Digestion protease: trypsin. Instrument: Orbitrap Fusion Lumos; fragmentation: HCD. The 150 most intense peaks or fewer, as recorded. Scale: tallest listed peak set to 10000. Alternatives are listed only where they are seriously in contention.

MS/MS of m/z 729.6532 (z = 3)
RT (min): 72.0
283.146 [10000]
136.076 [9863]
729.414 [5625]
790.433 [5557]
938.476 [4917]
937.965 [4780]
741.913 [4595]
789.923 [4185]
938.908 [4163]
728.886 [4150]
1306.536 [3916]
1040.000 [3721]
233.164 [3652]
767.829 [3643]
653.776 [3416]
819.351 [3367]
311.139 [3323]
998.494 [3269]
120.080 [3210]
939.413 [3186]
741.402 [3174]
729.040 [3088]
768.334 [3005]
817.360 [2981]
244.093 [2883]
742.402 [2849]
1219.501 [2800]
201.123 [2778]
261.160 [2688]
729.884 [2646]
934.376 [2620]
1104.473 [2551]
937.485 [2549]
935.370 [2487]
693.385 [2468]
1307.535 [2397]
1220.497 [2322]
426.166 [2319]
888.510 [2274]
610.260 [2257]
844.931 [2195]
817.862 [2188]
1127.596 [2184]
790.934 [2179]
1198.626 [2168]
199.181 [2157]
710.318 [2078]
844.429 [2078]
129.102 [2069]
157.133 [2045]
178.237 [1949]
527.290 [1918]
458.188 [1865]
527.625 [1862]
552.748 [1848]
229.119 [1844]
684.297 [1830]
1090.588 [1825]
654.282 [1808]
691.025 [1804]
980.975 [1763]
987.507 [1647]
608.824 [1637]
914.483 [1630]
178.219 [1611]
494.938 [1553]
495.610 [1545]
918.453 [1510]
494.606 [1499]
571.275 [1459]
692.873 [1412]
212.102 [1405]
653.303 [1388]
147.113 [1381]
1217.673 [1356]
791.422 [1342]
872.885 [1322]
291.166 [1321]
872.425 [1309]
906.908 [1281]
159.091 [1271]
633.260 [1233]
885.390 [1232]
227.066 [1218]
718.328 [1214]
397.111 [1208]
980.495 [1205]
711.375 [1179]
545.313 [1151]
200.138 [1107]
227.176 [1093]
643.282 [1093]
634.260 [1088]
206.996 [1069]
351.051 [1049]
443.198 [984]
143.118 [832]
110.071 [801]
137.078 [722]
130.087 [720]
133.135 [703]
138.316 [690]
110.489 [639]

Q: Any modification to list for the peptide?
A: Yes, it is modified: deamidation on N9 and oxidation on M15.

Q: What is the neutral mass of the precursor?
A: M = (m/z − 1.00728) × 3 = 2185.938 Da.

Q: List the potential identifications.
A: YFDQVDISN(deam)GLDWSM(ox)DHK
Confidence in the match: 0.99

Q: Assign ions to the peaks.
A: 110.071 H immonium | 120.080 F immonium | 129.102 y1-H2O | 130.087 y1-NH3 | 136.076 Y immonium | 137.078 Y immonium M+1 | 147.113 y1 | 159.091 W immonium | 283.146 a2 | 311.139 b2 | 426.166 b3 | 458.188 int(DQVD) | 552.748 y9 2+ | 610.260 y10 2+ | 633.260 y5 | 653.303 b5 | 653.776 y11 2+ | 654.282 y11 2+ M+1 | 710.318 y12 2+ | 767.829 y13 2+ | 768.334 y13 2+ M+1 | 817.360 y14 2+ | 817.862 y14 2+ M+1 | 819.351 y6 | 872.885 y15-NH3 2+ | 906.908 y16-CH4SO 2+ | 934.376 y7 | 938.908 y16 2+ | 939.413 y16 2+ M+1 | 1104.473 y9 | 1219.501 y10 | 1220.497 y10 M+1 | 1306.536 y11 | 1307.535 y11 M+1

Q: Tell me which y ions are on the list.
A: y1, y5, y6, y7, y9, y10, y11, y12, y13, y14 and y16.

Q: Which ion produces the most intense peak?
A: The annotation at m/z 283.146 is a2, which stands for the first 2 residues (YF), charge 1+, minus CO.

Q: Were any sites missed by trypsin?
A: None were missed.